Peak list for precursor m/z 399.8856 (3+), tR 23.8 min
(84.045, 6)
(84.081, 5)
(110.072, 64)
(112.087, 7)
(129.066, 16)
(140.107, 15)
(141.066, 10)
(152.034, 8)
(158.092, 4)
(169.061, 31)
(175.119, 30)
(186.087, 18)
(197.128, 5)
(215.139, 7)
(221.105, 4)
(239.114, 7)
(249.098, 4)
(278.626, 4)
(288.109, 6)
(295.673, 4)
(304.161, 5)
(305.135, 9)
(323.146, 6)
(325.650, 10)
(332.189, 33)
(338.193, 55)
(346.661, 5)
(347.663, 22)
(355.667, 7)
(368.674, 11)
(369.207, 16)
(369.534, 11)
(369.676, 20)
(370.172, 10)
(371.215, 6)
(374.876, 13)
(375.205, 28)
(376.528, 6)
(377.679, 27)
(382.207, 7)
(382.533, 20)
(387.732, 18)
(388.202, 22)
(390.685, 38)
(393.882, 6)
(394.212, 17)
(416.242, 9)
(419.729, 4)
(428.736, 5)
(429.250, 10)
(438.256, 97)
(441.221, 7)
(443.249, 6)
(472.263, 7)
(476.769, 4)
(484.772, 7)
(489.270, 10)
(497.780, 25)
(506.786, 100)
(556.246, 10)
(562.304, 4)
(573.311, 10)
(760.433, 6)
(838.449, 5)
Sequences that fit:
1) GQHTK(prop)TTGRR: 90%
Modified residues: propionylation on K5 | Precursor mass error: -2.0 ppm | Matched intensity: 54% | Bond coverage: 5 of 9 | Protein: Small ribosomal subunit protein uS13 (RPS18, P62269) | Residues: 133-142
Peaks accounted for:
y1: 175.119
y5 2+: 295.673
y6 2+: 387.732
y7 2+: 438.256
y8 2+: 506.786
y8 3+: 338.193
b2: 186.087
b3: 323.146
y3-NH3: 371.215
y4-NH3: 472.263
y5-NH3: 573.311
y7-H2O 2+: 429.250
y8-H2O 2+: 497.780
y9-NH3 2+: 562.304
b2-NH3: 169.061
b3-H2O: 305.135
a2: 158.092
precursor-H2O 3+: 393.882
precursor-NH3 3+: 394.212
int(HT-H2O): 221.105
int(HT): 239.114
immonium Q-NH3: 84.045
immonium H: 110.072
immonium R-NH3: 112.087

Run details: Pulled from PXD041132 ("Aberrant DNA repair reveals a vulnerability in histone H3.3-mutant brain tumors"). The sample originates from Homo sapiens. Recorded for this sample: strain: U2OS; material: cells (histone gel bands from total extract). Digest: trypsin. The fragmentation method was HCD, and the measurements were made on Q Exactive HF.